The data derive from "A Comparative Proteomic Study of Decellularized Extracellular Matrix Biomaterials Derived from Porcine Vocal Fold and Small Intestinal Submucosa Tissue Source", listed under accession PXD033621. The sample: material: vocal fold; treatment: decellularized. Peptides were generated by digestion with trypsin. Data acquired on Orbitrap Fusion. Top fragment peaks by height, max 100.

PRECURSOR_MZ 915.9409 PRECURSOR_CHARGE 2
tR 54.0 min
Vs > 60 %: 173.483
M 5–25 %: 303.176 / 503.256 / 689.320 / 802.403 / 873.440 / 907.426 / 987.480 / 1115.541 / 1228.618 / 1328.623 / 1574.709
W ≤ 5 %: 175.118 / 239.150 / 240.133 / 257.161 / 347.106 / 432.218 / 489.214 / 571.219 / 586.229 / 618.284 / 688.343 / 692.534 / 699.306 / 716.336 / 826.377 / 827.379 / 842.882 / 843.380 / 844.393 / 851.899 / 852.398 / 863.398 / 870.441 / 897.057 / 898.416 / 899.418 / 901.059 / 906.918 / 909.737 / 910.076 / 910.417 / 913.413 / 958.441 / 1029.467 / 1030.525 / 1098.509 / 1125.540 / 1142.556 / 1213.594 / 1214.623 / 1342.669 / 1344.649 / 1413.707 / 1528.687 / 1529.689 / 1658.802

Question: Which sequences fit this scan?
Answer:
* KQC(cm)ANLQNAIADAEQR (99%)

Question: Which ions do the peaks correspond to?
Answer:
503.256 y4
689.320 y6
907.426 prec-NH3²⁺
987.480 y9
1115.541 y10
1574.709 y14
802.403 y7
873.440 y8
303.176 y2
1328.623 b12
1228.618 y11
1342.669 y12
618.284 y5
1413.707 y13
1142.556 b10
844.393 b7
716.336 b6
586.229 b5-NH3
843.380 y15-NH3²⁺
1098.509 y10-NH3
240.133 b2-NH3
852.398 y15²⁺ M+1
958.441 b8
1529.689 b14 M+1
1029.467 b9
489.214 b4
699.306 b6-NH3
175.118 y1
239.150 b2-H2O
1528.687 b14
257.161 b2
842.882 y15-H2O²⁺
1213.594 b11
432.218 y3
851.899 y15²⁺
1125.540 b10-NH3
827.379 b7-NH3
688.343 a6
826.377 b7-H2O

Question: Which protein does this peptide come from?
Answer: Keratin, type II cytoskeletal 5 (KRT5, P13647, Homo sapiens), residues 405 to 420 (not unique: other genes encoding it, 19).